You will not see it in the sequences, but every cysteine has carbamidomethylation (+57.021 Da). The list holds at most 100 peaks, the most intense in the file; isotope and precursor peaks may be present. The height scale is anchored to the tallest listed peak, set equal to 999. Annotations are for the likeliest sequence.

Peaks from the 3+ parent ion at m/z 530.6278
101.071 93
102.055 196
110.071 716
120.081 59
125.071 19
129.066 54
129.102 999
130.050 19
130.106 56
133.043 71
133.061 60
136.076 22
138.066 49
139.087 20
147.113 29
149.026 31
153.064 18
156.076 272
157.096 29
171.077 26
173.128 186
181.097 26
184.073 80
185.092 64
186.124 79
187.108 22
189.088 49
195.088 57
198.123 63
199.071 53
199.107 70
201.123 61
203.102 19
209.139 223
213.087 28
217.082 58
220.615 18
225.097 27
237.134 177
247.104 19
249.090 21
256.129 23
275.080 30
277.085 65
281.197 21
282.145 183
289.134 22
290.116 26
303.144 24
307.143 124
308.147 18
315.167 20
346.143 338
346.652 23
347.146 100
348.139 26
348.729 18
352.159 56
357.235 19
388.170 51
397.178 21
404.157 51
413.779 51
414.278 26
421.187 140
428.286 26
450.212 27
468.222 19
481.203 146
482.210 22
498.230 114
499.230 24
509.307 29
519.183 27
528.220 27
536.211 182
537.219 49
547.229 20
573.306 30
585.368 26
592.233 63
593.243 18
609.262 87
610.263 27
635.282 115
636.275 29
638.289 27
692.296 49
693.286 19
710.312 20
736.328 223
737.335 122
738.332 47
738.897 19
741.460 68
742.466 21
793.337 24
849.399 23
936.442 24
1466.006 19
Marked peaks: 147.113 = y1 +K | 307.143 = y2 +C | 421.187 = y3 +N | 536.211 = y4 +D | 635.282 = y5 +V | 736.328 = y6 +T | 936.442 = y8 +SI | 738.897 = y13(2+) | 741.460 = b7 | 129.102 = y1-H2O | 289.134 = y2-H2O | 290.116 = y2-NH3 | 404.157 = y3-NH3 | 519.183 = y4-NH3 | 281.197 = b3-H2O | 133.043 = imm(C(cam)) | 130.106 = y1-H2O isotope | 308.147 = y2 isotope | 537.219 = y4 isotope | 737.335 = y6 isotope | 738.332 = y6 2nd isotope | 742.466 = b7 isotope
Possible identities: {"IKGKINSITVDNCK": "confident"}
Modified residues: only the fixed ones
Elemental formula: C67H120N20O22S
Source protein: Adenylyl cyclase-associated protein 1 (CAP1, Q01518)
Position in protein: 363-376
Species: Homo sapiens
Measured neutral mass: 1588.862 Da
Order taken from the database: K2-N6

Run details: Derived from Homo sapiens. Method used for fragmentation: HCD.